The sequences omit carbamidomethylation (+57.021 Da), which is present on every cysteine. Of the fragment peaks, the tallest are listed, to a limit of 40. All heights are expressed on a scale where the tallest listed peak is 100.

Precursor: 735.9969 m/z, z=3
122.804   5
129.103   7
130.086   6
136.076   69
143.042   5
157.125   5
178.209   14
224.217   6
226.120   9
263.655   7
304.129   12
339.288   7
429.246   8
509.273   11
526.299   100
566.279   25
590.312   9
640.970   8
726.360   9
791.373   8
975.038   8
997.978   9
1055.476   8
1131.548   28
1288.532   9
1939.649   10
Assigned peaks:
y1-H2O	129.103
y1-NH3	130.086
Imm-Y	136.076
y5^2	263.655
y4	429.246
y9^2	509.273
y5	526.299
Sequence: EGYEM(ox)EYDRLNYTPPANK, probability 0.60

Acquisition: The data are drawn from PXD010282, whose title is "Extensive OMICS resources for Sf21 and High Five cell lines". Species listed for the study: Spodoptera frugiperda and Trichoplusia ni. Sample conditions: strain: High Five; material: cells; extract: tryptic peptides, high pH reversed-phase prefractionated; method: MaxQuant Andromeda peak list, HCD FTMS. The peptides result from digestion with trypsin. Fragments with a clear isotope pattern were recalculated as singly charged ions.